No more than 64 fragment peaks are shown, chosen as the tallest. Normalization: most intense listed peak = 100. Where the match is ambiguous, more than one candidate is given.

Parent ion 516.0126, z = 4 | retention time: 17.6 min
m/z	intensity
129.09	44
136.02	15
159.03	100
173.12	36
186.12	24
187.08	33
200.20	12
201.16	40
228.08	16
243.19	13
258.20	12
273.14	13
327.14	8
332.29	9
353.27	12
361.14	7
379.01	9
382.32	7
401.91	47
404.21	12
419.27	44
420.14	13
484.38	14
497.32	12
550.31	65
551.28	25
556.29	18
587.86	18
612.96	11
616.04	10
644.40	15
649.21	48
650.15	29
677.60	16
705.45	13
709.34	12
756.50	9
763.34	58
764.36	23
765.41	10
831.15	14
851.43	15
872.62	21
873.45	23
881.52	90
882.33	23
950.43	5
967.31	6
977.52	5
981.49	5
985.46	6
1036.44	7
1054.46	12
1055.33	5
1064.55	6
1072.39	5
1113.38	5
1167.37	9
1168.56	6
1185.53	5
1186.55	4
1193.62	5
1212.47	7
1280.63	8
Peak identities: 332.29: y3 +GKK, 419.27: y4 +S, 550.31: y5 +M, 763.34: y7 +NV, 977.52: y9 +TL, 1064.55: y10 +S, 1193.62: y11 +E, 1280.63: y12 +S, 709.34: y13²⁺ +H, 831.15: y15²⁺ +NE, 881.52: y16²⁺ +T, 201.16: b2 +IS, 644.40: b6, 1185.53: b11, 756.50: b14²⁺ +LNV, 129.09: y1-H2O, 872.62: y16-H2O²⁺, 497.32: b5-H2O, 851.43: b8-NH3, 173.12: a2, 258.20: y2-NH3 or b5²⁺, 420.14: y4 iso1, 551.28: y5 iso1, 1186.55: b11 iso1
Top hit: ISVTNEHSESTLNVMSGKK
Match confidence: near certain, 99%
Lower-ranked matches: none in contention
PTMs: none
Molecular formula: C85H145N25O32S
Theoretical neutral mass: 2060.0208 Da
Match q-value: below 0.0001
Protein match: Phosphatidylinositol 4-kinase alpha (PI4KA, P42356)
Taxon: Homo sapiens
Measured neutral mass: 2060.021 Da

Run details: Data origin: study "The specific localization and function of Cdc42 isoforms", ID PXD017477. This sample is of Homo sapiens origin. Conditions of this sample: strain: HEK; material: cell lysate; extract: GFP-Trap immunoprecipitation, on-bead trypsin/LysC digest; time: 2 days after transfection. Enzyme used for proteolysis: trypsin. The fragmentation method was HCD, and the measurements were made on Orbitrap Fusion. Fragments were measured at unit resolution, so match them within 0.5 m/z.